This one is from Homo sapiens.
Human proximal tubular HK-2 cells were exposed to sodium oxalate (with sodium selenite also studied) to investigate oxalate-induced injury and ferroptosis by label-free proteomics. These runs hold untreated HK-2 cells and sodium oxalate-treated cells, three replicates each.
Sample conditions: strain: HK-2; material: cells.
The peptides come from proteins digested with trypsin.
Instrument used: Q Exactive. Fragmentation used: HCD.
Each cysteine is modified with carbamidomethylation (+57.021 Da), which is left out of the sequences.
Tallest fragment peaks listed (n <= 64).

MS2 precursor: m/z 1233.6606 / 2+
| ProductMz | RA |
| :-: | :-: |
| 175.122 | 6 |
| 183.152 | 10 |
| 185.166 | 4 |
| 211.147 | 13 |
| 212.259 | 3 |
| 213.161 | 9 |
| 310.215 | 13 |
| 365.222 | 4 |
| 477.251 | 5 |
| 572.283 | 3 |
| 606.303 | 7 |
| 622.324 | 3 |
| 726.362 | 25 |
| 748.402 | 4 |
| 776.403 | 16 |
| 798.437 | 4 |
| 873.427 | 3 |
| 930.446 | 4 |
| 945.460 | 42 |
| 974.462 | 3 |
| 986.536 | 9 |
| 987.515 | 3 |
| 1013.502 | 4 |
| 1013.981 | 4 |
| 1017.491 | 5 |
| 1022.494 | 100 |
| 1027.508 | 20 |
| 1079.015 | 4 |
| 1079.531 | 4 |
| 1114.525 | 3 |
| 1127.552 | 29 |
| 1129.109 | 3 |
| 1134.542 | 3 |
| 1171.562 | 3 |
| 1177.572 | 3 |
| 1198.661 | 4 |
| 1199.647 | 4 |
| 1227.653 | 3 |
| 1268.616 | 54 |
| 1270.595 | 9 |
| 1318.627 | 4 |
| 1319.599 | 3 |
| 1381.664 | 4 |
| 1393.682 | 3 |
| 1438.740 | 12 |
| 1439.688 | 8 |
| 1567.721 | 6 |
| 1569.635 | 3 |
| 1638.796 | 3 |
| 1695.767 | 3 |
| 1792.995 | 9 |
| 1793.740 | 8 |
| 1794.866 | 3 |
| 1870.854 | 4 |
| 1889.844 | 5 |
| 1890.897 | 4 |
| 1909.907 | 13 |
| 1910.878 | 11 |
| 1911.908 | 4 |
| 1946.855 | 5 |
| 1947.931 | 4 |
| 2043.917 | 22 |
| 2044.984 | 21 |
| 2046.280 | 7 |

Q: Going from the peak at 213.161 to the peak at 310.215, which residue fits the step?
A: Subtraction gives 97.054, which matches the residue mass of proline (P) (97.053).

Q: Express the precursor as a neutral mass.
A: Multiplying (m/z − 1.00728) by 2 gives a neutral mass of 2465.307 Da.

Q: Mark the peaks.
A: {"y1": 175.122, "internal PL-CO": 183.152, "a2": 185.166, "internal PL": 211.147, "b2": 213.161, "b3": 310.215, "internal PLPG": 365.222, "internal PGPPGA": 477.251, "y5": 572.283, "y7": 726.362, "y8": 873.427, "y9": 930.446, "y20(2+)": 945.460, "y22-H2O(2+)": 1013.502, "y22-NH3(2+)": 1013.981, "y22(2+)": 1022.494, "y10": 1027.508, "y11": 1114.525, "y24(2+)": 1127.552, "y12": 1171.562, "b13": 1198.661, "y13": 1268.616, "y14": 1381.664, "y15": 1438.740, "y16": 1567.721, "y17": 1638.796}

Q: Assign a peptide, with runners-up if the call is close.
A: IVPLPGPPGAEGLPGSPGFPGPQGDR
Estimated probability: 0.99

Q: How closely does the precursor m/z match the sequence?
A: m/z (calc) = 1233.6424; error = +14.7 ppm.

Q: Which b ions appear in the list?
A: b2, b3 and b13.

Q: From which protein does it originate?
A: Collagen alpha-1(IV) chain (COL4A1, P02462), residues 641 to 666.